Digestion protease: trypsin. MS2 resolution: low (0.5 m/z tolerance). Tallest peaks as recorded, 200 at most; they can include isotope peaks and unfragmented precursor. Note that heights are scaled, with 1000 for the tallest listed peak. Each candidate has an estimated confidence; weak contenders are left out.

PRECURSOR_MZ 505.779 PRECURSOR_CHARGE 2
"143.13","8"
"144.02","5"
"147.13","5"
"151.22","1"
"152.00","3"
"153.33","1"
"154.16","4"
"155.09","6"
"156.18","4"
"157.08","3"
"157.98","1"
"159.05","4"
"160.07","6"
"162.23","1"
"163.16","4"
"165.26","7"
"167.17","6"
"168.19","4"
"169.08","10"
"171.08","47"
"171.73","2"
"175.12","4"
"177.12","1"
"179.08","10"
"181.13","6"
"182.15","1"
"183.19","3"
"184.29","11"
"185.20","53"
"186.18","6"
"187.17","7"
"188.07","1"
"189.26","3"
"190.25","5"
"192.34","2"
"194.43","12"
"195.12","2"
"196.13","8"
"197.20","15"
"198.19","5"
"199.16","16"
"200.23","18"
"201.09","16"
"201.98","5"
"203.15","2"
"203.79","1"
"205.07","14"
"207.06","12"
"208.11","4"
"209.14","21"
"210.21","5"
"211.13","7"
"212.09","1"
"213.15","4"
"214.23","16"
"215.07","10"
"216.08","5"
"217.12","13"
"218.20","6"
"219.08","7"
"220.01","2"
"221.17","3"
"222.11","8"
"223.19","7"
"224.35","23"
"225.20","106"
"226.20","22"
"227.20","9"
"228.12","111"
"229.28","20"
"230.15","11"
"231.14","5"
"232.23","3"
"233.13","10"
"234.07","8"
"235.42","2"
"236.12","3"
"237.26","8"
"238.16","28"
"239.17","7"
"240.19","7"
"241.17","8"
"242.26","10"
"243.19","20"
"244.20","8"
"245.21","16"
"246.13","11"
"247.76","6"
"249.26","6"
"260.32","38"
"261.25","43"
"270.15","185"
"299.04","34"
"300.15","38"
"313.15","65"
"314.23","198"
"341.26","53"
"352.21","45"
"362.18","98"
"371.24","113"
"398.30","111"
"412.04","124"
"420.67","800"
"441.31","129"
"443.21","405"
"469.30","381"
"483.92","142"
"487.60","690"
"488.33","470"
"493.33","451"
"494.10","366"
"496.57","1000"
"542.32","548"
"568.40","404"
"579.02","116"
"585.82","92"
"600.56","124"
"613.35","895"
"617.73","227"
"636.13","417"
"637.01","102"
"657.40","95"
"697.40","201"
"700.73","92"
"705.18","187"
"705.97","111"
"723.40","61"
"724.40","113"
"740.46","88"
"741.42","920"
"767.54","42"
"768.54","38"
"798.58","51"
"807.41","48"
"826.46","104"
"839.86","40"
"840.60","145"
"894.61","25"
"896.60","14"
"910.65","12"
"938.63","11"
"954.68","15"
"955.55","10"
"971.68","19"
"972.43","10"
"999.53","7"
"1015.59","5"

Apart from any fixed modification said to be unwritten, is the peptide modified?
Yes, it is modified: a heavy SILAC label on R9.

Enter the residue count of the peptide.
The peptide has 9 residues.

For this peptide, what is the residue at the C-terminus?
Arginine, symbol R.

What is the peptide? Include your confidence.
GLVQAVEER(+10) 99%

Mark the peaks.
185.20 (y1); 314.23 (y2); 443.21 (y3); 542.32 (y4); 613.35 (y5); 741.42 (y6); 371.24 (y6(2+)); 840.60 (y7); 420.67 (y7(2+)); 171.08 (b2); 270.15 (b3); 398.30 (b4); 469.30 (b5); 568.40 (b6); 697.40 (b7); 826.46 (b8); 723.40 (y6-H2O); 724.40 (y6-NH3); 362.18 (y6-H2O(2+)); 441.31 (a5); 496.57 (p-H2O(2+))